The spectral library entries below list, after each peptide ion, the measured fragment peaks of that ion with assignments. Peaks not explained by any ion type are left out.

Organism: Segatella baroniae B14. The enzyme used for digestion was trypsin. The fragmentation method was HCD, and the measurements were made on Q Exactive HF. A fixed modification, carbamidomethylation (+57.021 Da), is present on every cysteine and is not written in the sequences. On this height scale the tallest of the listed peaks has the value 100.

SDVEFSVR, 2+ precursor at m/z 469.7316
(72.081, 100) = Imm-V,
(84.045, 5) = Imm-E-18,
(88.040, 3) = Imm-D,
(102.055, 4) = Imm-E,
(112.087, 2) = Imm-R-17,
(120.081, 6) = Imm-F,
(158.092, 4) = y1-17,
(159.113, 11) = internal SV-28,
(175.071, 23) = a2,
(175.119, 22) = y1,
(187.107, 15) = internal SV,
(201.123, 13) = internal VE-28,
(203.066, 34) = b2,
(207.113, 4) = internal FS-28,
(215.103, 3) = internal DV,
(229.118, 11) = internal VE,
(235.107, 2) = internal FS,
(257.160, 4) = y2-17,
(274.141, 4) = a3,
(274.187, 4) = y2,
(284.126, 2) = b3-18,
(302.134, 10) = b3,
(344.193, 3) = y3-17,
(361.219, 18) = y3,
(491.262, 3) = y4-17,
(508.288, 71) = y4,
(619.320, 10) = y5-18,
(637.330, 69) = y5,
(736.398, 27) = y6,
(851.426, 3) = y7
Estimated probability: 99%

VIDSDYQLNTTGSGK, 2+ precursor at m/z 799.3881
(129.102, 6) = y1-18,
(136.076, 11) = Imm-Y,
(185.165, 100) = a2,
(203.066, 5) = internal DS,
(204.134, 8) = y2,
(213.160, 34) = b2,
(229.118, 7) = internal ID,
(242.149, 6) = internal QL,
(291.166, 8) = y3,
(292.130, 7) = internal YQ,
(300.082, 6) = internal DSD-18,
(318.094, 10) = internal DSD,
(328.186, 17) = b3,
(348.188, 19) = y4,
(407.156, 4) = internal DYQ,
(449.235, 20) = y5,
(481.157, 8) = internal DSDY,
(530.243, 9) = b5,
(550.283, 24) = y6,
(646.314, 4) = y7-18,
(647.299, 7) = y7-17,
(664.326, 45) = y7,
(759.399, 4) = y8-18,
(760.386, 4) = y8-17,
(777.410, 49) = y8,
(821.367, 4) = b7,
(887.465, 5) = y9-18,
(888.443, 17) = y9-17,
(905.468, 27) = y9,
(1068.531, 34) = y10,
(1183.558, 21) = y11,
(1270.591, 29) = y12,
(1367.606, 11) = y13-18,
(1368.595, 13) = y13-17,
(1385.617, 82) = y13
Estimated probability: 99%